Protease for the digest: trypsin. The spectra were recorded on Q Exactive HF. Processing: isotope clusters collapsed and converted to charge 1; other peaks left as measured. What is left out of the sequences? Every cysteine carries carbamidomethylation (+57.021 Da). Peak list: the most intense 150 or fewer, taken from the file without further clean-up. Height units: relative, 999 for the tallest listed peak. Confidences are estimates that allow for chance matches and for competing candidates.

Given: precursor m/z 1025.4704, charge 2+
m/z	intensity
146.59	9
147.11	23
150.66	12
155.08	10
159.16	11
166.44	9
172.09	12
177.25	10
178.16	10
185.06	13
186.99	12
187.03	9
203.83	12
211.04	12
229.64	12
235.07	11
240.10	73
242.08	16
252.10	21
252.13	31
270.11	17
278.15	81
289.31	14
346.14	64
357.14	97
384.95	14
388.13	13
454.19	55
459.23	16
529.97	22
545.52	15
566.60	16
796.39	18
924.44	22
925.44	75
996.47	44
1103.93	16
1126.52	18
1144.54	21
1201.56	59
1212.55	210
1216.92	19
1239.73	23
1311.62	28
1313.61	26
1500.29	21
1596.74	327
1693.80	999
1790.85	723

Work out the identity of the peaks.
1693.80 -> y15+, 1790.85 -> y16+, 1596.74 -> y14+, 1212.55 -> y10+, 357.14 -> b4+, 278.15 -> y2+, 454.19 -> b5+, 996.47 -> y8+, 252.13 -> GPP internal, 1311.62 -> y11+, 147.11 -> y1+, 924.44 -> y17++, 796.39 -> y6+, 242.08 -> b3-H2O+, 185.06 -> b2-H2O+, 155.08 -> GP internal

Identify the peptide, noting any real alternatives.
DSGPPPSTVSEAEFEEIMK
Reliability: 0.99
Not ruled out: none

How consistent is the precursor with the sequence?
Compared with the calculated m/z (1025.4697), the error amounts to +0.7 ppm.

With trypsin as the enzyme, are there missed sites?
None were missed.

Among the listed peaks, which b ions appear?
b4 and b5.